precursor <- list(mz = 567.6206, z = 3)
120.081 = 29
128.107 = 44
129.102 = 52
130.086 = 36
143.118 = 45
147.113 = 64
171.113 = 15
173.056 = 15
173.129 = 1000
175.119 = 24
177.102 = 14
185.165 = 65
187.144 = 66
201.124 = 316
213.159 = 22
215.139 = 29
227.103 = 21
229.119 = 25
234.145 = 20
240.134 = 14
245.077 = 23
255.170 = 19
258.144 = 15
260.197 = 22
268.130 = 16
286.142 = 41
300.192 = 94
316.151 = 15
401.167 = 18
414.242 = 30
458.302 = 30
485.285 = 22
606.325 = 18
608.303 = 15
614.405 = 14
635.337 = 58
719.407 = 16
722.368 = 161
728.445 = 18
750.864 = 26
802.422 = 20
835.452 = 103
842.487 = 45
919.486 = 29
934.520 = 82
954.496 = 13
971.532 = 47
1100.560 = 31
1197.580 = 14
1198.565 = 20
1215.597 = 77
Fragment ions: y1-H2O = 129.10 | y1-NH3 = 130.09 | internal GI-CO = 143.12 | y1 = 147.11 | internal GI = 171.11 | internal N[+0.9840]G = 173.06 | a2 = 173.13 | internal TL-CO = 187.14 | b2 = 201.12 | internal TL = 215.14 | internal LN[+0.9840] = 229.12 | internal DE = 245.08 | y2 = 260.20 | internal LN[+0.9840]G = 286.14 | b3 = 316.15 | internal N[+0.9840]GID = 401.17 | y4 = 458.30 | y10++ = 608.30 | y5 = 614.41 | y6 = 728.45 | y13++ = 750.86 | y7 = 842.49 | y8-NH3 = 954.50 | y8 = 971.53 | y9 = 1100.56 | y10-H2O = 1197.58 | y10-NH3 = 1198.57 | y10 = 1215.60
Ranked matches:
#1 SLN[+0.9840]GIDEENNRPTLK: 0.99
PTMs: deamidation on N3; Formula: C70H117N21O28; Mass error: +1.3 ppm; Explained intensity: 69%; Backbone bonds with an ion: 11 of 14; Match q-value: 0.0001; Protein match: 30S ribosomal protein S9 (rpsI, A0ACD4B938); Neutral mass: 1699.840 Da

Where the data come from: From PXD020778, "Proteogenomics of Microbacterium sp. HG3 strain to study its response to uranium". Material from Microbacterium sp. was analysed. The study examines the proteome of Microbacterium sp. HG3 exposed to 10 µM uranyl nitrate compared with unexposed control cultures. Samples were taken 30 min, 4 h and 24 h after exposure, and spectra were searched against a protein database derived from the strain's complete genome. The sample: strain: HG3. The proteins were cleaved with trypsin. Mass spectrometer used: Q Exactive HF.